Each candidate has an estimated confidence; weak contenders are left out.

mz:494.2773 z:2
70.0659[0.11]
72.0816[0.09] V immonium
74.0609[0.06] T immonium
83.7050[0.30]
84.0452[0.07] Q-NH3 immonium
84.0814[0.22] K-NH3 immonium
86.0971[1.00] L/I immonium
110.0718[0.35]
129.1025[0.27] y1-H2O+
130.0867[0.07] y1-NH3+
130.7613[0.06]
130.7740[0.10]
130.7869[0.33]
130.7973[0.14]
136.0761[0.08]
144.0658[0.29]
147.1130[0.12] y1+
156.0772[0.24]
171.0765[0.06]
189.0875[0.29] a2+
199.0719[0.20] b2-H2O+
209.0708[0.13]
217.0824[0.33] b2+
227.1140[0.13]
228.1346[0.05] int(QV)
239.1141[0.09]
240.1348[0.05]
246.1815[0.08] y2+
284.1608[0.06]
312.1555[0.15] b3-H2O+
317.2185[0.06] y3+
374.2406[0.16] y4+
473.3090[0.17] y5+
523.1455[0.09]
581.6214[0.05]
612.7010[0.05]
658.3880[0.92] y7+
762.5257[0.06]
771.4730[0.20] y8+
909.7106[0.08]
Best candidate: DTLGQVGAVK (confidence 0.99)
Elemental formula: C42H74N12O15; Precursor error: +0.4 ppm; Species: Homo sapiens; Precursor neutral mass: 986.540 Da; Stretches of unproven order: D1-T2, G4-Q5

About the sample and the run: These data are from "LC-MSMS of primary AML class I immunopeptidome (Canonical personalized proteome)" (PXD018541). Source species: Homo sapiens. Experimental condition: material: leukemic blasts; clinical group: acute myeloid leukemia; extract: MHC class I peptides. Data were acquired on peptides that had not been treated with a protease. What were the spectra measured on? Q Exactive HF.